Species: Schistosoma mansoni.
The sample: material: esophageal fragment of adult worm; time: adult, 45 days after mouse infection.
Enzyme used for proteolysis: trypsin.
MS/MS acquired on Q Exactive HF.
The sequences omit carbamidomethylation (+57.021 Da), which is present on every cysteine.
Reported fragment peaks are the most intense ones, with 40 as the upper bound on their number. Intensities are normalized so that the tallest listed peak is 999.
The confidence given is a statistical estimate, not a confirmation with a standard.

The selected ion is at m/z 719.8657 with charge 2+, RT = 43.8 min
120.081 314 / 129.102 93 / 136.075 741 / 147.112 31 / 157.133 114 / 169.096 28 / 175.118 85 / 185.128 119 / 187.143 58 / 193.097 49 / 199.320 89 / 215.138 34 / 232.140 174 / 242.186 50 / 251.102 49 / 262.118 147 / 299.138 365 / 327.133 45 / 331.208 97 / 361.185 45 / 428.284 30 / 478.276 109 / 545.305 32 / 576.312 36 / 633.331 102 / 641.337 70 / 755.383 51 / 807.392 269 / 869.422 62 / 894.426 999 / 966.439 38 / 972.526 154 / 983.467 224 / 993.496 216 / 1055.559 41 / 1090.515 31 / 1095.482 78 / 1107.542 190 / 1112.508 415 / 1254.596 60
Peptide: ALFNVSSSGSVQSR (99%)
Chemical formula: C60H99N19O22 | Calculated monoisotopic mass: 1437.7212 Da | Mass error: -3.0 ppm | Intensity explained: 46% | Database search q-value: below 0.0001 | Source protein: Putative rna and export factor binding protein (A0A3Q0KGX3)
Marked peaks:
imm F	120.081
a2	157.133
y1	175.118
b2	185.128
FN internal	262.118
FNV internal	361.185
b5	545.305
y5	576.312
y6	633.331
y8	807.392
y9	894.426
y10	993.496
y11-NH3	1090.515
y11	1107.542
y12	1254.596
Probable co-eluting peptide: YYENNNYFVGR, 2+, precursor 719.82. Ions: y2 232.140, b2 327.133, y3 331.208, y4 478.276, y5 641.337, y6 755.383, y7 869.422, y8 983.467, y9 1112.508